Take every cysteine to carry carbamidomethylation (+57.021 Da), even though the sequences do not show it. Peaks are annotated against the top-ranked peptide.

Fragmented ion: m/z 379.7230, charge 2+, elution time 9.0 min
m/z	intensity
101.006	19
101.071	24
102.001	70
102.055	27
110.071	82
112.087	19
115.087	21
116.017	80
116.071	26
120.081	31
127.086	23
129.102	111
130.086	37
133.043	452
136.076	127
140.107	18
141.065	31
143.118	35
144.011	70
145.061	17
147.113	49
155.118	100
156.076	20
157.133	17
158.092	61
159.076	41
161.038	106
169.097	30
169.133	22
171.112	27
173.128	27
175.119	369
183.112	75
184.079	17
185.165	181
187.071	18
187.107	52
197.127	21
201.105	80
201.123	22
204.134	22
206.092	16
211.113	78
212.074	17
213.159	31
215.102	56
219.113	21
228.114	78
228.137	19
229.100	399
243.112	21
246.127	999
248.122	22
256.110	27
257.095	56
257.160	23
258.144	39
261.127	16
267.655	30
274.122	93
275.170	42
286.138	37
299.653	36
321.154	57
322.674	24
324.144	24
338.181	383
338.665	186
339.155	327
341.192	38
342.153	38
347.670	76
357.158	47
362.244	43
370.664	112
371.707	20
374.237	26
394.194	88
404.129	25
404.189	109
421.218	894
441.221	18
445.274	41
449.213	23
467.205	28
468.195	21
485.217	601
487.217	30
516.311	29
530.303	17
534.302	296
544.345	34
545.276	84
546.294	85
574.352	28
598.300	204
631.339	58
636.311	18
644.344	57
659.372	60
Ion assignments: 147.113 = y(1) +K, 275.170 = y(2) +Q, 374.237 = y(3) +V, 445.274 = y(4) +A, 544.345 = y(5) +V, 659.372 = y(6) +D, 215.102 = b(2) +VD, 129.102 = y(1)-H2O, 130.086 = y(1)-NH3, 257.160 = y(2)-H2O, 258.144 = y(2)-NH3, 187.107 = a(2), 101.071 = immonium Q
Interpretation: VDVAVQK
Estimated confidence: fairly confident, 90%
Modifications: none
Formula: C33H59N9O11
Monoisotopic mass: 757.4334 Da
Precursor error: -2.6 ppm
Backbone bonds with an ion: 6 of 6

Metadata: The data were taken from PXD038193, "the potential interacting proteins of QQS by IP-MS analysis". Species sampled: Arabidopsis thaliana. Enzymatic digestion was performed using trypsin. Measured on LTQ (HCD).